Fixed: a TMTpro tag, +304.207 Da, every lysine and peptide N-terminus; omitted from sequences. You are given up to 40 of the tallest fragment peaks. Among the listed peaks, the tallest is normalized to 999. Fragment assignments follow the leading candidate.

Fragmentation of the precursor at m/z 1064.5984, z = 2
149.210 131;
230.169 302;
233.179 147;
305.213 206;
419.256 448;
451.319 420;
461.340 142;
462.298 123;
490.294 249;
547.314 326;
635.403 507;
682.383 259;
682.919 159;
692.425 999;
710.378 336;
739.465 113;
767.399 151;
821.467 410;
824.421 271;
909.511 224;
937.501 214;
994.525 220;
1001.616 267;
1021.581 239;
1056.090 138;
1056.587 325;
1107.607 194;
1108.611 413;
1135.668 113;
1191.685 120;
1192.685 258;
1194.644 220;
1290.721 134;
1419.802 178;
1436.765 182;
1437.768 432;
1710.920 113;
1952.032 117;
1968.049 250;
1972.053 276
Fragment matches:
692.43,y4
635.40,y3
419.26,b1
451.32,y1
821.47,y5
710.38,b4
547.31,b3
1056.59,precursor-17^2 isotope
824.42,b6
682.38,a4
490.29,b2
1021.58,y7
909.51,a7
1194.64,b10
994.53,b8
937.50,b7
305.21,whole tag
1107.61,b9
1436.77,b12
767.40,b5
1056.09,precursor-17^2
462.30,a2
1191.69,y9
Peptide call: NAGYGGLGLSIEGPSK
How sure: confident
Chemical formula: C82[13C]14H156N20[15N]4O29
Precursor error: +0.1 ppm
Matched intensity: 66%
Bond coverage: 14 of 15
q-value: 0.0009
Protein match: Filamin-C (Flnc, Q8VHX6)
Location: 2069-2084
Species: Mus musculus
Order not fixed by the main ion series: P14-S15

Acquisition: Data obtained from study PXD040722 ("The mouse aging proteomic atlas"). Taxonomy: Mus musculus. The sample: strain: C57BL/6J; genotype: wild type; mixed in run: ages 6, 15, 24 and 30 months. Proteolysis: trypsin. Acquisition was done on Orbitrap Fusion Lumos.